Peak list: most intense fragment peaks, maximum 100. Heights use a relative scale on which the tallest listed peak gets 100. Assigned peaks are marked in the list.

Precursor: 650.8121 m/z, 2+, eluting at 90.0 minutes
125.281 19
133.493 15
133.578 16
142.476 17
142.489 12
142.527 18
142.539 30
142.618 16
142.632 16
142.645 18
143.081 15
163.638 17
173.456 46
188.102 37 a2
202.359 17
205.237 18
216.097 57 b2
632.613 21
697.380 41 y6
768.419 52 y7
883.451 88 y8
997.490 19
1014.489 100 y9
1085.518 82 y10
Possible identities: {"NTAMDAQEALAR[Label:13C(6)15N(4)]": "90%"}
Modified residues: a heavy SILAC label on R12
Calculated monoisotopic mass: 1299.6117 Da
Error: -1.6 ppm
Backbone bonds with an ion: 5 of 11
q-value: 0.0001
Order not fixed by the main ion series: N1-T2, Q7-R12

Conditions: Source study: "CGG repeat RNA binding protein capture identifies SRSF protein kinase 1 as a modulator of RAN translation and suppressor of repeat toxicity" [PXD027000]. Origin (species): Homo sapiens. Recorded for this sample: strain: HEK293T; material: cells; extract: FLAG pull-down of PP7-tagged RNA. The digest was prepared with trypsin. Instrument and fragmentation method: Orbitrap Fusion, HCD.